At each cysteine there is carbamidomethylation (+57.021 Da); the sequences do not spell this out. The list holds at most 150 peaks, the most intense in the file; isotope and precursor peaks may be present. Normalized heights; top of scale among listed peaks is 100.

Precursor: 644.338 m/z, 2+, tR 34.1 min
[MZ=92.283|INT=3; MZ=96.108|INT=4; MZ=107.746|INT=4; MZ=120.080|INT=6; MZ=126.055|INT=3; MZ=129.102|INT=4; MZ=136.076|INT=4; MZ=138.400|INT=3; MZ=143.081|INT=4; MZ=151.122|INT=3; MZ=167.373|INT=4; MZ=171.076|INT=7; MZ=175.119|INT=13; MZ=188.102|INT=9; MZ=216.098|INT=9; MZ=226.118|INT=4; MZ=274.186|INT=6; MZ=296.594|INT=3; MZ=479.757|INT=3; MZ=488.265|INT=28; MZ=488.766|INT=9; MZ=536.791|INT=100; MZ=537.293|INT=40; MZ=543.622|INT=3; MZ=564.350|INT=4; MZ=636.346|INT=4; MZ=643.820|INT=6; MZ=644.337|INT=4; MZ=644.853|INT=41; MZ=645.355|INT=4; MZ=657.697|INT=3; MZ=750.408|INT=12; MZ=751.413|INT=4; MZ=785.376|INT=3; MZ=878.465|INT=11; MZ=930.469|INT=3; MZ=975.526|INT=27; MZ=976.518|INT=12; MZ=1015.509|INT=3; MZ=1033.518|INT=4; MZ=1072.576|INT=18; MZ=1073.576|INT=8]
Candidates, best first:
#1 NTPPQGEIYIR (99%)
Mods: none
Formula: C57H90N16O18
Explained intensity: 69%
Source protein: AMP-dependent synthetase/ligase domain-containing protein (ASPBRDRAFT_43208, A0A1L9UJP5)
Organism: Aspergillus brasiliensis
Precursor neutral mass: 1286.661 Da
Interpreted peaks:
- imm. Y, 136.076
- y1, 175.119
- a2, 188.102
- b2, 216.098
- internal PQ, 226.118
- y8-NH3++, 479.757
- y8++, 488.265
- y8++ M+1, 488.766
- y9++, 536.791
- y9++ M+1, 537.293
- y4, 564.350
- precursor++, 644.337
- y6, 750.408
- y6 M+1, 751.413
- y7, 878.465
- y8, 975.526
- y9, 1072.576
- y9 M+1, 1073.576

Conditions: The sample was prepared from Aspergillus brasiliensis CBS 101740. The sample: strain: CBS 101740; material: conidia; treatment: untreated control; dose: 0 J/cm2. Digestion enzyme: trypsin. Source instrument: Q Exactive HF.